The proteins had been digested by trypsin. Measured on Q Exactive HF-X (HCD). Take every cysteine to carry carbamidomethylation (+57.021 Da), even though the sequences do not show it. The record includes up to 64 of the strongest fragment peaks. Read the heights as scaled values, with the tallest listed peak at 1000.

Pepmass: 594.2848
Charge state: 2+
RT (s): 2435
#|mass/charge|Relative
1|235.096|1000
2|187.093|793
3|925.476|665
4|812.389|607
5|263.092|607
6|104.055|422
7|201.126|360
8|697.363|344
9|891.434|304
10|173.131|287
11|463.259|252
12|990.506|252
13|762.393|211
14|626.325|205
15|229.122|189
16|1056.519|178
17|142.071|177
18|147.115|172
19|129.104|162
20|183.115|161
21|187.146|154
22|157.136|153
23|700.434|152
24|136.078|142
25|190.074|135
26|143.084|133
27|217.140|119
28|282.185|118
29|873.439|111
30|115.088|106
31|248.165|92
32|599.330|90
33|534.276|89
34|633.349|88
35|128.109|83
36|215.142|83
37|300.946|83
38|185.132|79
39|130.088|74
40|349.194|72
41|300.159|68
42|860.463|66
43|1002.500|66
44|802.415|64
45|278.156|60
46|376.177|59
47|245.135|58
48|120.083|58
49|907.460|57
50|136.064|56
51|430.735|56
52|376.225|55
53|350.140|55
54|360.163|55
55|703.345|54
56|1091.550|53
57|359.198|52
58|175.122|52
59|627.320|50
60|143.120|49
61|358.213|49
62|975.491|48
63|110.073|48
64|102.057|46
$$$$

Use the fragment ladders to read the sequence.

The 2+ precursor at m/z 594.2848 corresponds to a neutral mass of 1186.555 Da.

y series, reading in from the C-terminus, initial value water plus a proton (19.018):
y1 147.115: +128.097 = K
y2 248.165: +101.050 = T
y3 376.225: +128.060 = Q
y4 463.259: +87.034 = S
y5 626.325: +163.066 = Y
y6 697.363: +71.038 = A
y7 812.389: +115.026 = D
y8 925.476: +113.087 = L/I
y9 1056.519: +131.043 = M
Last y ion to whole peptide (MH+): 131.04 = M

b ions read from the N-terminal end; the starting point is a proton (1.007):
b2 263.092: +262.085 = maybe D + F, or M + M; order not shown
b3 376.177: +113.085 = L/I

matched_peptide = MMLDAYSQTK; calculated_mass = 1186.536 Da. The masses do not tell L from I, so that choice is not read from the ladders.

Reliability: 0.99
Peak identities:
- a2, 235.096
- y8, 925.476
- y7, 812.389
- b2, 263.092
- imm M, 104.055
- internal LD-CO, 201.126
- y6, 697.363
- y4, 463.259
- y5, 626.325
- internal LD, 229.122
- y9, 1056.519
- y1, 147.115
- y1-H2O, 129.104
- imm Y, 136.078
- internal ML-CO, 217.140
- y2, 248.165
- y1-NH3, 130.088
- internal LDA, 300.159
- b3, 376.177
- internal ML, 245.135
- y8-H2O, 907.460
- y3, 376.225
- internal DAY, 350.140
- internal MLD, 360.163
- y3-NH3, 359.198
- y3-H2O, 358.213